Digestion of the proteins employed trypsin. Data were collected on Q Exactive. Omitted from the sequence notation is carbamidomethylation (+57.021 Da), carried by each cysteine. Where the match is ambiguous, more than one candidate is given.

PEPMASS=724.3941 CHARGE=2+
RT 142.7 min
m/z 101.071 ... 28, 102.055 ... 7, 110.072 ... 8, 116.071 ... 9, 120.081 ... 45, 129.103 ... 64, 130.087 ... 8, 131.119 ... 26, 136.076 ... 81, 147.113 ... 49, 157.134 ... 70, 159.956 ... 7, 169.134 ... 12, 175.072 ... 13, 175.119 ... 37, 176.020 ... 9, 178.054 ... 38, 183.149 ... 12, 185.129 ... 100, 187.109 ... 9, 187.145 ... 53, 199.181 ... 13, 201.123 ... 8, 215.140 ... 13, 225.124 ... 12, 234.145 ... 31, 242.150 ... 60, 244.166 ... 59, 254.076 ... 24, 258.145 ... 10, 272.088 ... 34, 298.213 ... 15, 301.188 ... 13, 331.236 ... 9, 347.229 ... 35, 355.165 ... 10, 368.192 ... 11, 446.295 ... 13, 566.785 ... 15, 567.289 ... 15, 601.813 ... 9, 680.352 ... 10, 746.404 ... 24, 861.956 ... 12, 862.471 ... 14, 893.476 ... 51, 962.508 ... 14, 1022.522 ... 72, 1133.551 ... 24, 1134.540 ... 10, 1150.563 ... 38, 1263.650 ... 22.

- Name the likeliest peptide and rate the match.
  ALLQEFDNAVLSK
Confidence in the match: almost certain, 99%

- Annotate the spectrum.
  m/z 101.071: Imm-Q
m/z 102.055: Imm-E
m/z 120.081: Imm-F
m/z 129.103: y1-H2O
m/z 130.087: y1-NH3
m/z 147.113: y1
m/z 157.134: a2
m/z 185.129: b2
m/z 201.123: internal LS
m/z 234.145: y2
m/z 242.150: internal LQ
m/z 298.213: b3
m/z 347.229: y3
m/z 446.295: y4
m/z 566.785: y10-H2O^2
m/z 567.289: y10-H2O^2 isotope
m/z 680.352: y12-NH3^2
m/z 746.404: y7
m/z 893.476: y8
m/z 1022.522: y9
m/z 1133.551: y10-NH3
m/z 1150.563: y10
m/z 1263.650: y11